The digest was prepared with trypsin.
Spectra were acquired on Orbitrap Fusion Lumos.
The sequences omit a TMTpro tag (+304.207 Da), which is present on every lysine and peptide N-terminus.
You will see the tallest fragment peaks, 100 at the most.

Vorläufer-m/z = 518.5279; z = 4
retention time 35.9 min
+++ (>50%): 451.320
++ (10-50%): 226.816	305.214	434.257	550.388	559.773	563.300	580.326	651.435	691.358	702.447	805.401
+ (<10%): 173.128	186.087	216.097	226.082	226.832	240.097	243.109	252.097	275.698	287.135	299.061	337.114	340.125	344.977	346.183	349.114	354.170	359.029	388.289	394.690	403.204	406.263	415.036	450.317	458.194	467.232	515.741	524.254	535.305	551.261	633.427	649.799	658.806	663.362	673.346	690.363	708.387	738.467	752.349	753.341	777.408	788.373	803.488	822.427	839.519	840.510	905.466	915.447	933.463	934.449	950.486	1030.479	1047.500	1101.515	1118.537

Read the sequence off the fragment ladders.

Charge 4+ and m/z 518.5279 put the neutral mass of the precursor at 2070.082 Da.

y series, reading in from the C-terminus, initial value water plus a proton (19.018):
y1 451.320: +432.302 = K(+304.21)
y2 550.388: +99.068 = V
y3 651.435: +101.047 = T
y4 738.467: +87.032 = S
y5 839.519: +101.052 = T
Whole peptide (MH+) minus the last y ion: 1231.57 = unidentified residues

b series, read from the N-terminus, starting from a proton (1.007):
b1 434.257: +433.250 = E with the terminal +304.21
b2 563.300: +129.043 = E
b3 691.358: +128.058 = Q
b4 805.401: +114.043 = N
b5 933.463: +128.062 = Q
b6 1047.500: +114.037 = N
b7 1118.537: +71.037 = A

b 1118.537 plus y 839.519 differs from the neutral mass plus two protons by 114.04 = N

It matches EEQNQNANTSTVK, which is 2070.084 Da by calculation.

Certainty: 0.99
Annotated peaks: 451.320 = y1+, 550.388 = y2+, 275.698 = y2++, 651.435 = y3+, 738.467 = y4+, 839.519 = y5+, 434.257 = b1+, 563.300 = b2+, 691.358 = b3+, 805.401 = b4+, 933.463 = b5+, 1047.500 = b6+, 1118.537 = b7+, 633.427 = y3-H2O+, 673.346 = b3-H2O+, 788.373 = b4-NH3+, 915.447 = b5-H2O+, 1030.479 = b6-NH3+, 1101.515 = b7-NH3+, 406.263 = a1+, 535.305 = a2+, 663.362 = a3+, 777.408 = a4+, 905.466 = a5+, 186.087 = int. NA, 216.097 = int. NT, 243.109 = int. QN, 287.135 = int. ANT, 305.214 = intact tag